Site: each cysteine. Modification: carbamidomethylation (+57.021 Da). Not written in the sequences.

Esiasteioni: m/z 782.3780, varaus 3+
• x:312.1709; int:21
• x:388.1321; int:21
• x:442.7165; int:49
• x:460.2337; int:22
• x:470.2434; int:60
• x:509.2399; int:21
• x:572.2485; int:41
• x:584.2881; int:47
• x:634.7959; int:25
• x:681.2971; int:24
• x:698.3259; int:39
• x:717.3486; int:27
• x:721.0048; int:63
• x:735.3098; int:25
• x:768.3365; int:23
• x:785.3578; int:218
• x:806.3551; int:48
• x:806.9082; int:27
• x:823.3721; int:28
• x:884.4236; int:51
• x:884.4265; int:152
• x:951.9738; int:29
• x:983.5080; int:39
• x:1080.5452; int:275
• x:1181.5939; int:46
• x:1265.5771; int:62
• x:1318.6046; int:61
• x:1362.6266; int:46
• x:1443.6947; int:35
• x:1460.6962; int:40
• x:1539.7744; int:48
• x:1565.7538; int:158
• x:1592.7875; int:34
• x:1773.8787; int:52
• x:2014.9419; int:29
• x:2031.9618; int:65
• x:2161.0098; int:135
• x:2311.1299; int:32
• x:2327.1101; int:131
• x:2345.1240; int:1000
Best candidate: AIEEEYAKTETPVVSNNSAHR
Confidence: near certain, 99%
PTMs: none; Theoretical neutral mass: 2344.1295 Da; Error: -7.4 ppm; Matched intensity: 83%; Bonds covered: 15 of 20; Order not fixed by the main ion series: A1-I2, K8-E10, S18-A19, H20-R21
Assigned peaks:
m/z 2345.1240: precursor
m/z 1080.5452: y10
m/z 785.3578: y7
m/z 884.4265: y8
m/z 2161.0098: y19
m/z 2031.9618: y18
m/z 721.0048: y19+++
m/z 1265.5771: b11
m/z 470.2434: y4
m/z 1773.8787: y16
m/z 442.7165: y8++
m/z 806.3551: b7
m/z 1539.7744: y14
m/z 584.2881: y5
m/z 1362.6266: b12
m/z 1181.5939: y11
m/z 572.2485: b5
m/z 698.3259: y6
m/z 983.5080: y9
m/z 1443.6947: b13-H2O
m/z 1592.7875: y15-H2O
m/z 2014.9419: y18-NH3
m/z 951.9738: y17++
m/z 735.3098: b6
m/z 681.2971: y6-NH3
m/z 768.3365: y7-NH3
m/z 460.2337: internal KTET
m/z 388.1321: internal EEE
m/z 509.2399: b9-H2O++
m/z 312.1709: y2

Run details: Digestion enzyme: trypsin.